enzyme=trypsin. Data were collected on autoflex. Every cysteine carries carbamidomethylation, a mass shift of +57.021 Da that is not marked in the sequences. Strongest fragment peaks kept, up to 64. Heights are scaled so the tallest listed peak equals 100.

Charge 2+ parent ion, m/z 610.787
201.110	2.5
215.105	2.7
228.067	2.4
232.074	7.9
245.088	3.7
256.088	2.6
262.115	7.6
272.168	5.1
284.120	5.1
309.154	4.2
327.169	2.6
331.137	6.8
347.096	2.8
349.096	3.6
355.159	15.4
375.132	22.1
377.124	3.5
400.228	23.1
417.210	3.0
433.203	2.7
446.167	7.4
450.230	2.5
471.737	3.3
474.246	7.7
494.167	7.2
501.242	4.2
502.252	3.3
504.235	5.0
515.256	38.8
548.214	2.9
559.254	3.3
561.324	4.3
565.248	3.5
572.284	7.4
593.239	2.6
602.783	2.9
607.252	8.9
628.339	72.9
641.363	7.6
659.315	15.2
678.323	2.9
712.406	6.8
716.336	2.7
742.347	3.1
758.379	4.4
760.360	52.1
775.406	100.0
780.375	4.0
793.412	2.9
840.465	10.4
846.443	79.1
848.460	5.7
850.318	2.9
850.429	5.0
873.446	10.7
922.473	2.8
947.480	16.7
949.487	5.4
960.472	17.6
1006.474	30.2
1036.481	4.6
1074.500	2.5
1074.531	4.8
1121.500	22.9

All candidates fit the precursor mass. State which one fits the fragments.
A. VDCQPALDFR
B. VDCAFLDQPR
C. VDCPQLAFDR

B, which is VDCAFLDQPR. Matches among the b and y ions: 5 for A, 12 for B and 5 for C.

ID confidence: 99%
Peak annotations: b2 = 215.105 | internal CA = 232.074 | y2 = 272.168 | b3 = 375.132 | y3 = 400.228 | b4 = 446.167 | internal DCAF = 494.167 | y4 = 515.256 | b5 = 593.239 | y5 = 628.339 | y6-NH3 = 758.379 | y6 = 775.406 | y7 = 846.443 | y8 = 1006.474 | y9 = 1121.500
Likely also present: FNSITSAYYR (2+, m/z 611.30): b2 = 262.115 | y3 = 501.242 | y4 = 572.284 | y5 = 659.315 | y6 = 760.360 | y7 = 873.446 | y8 = 960.472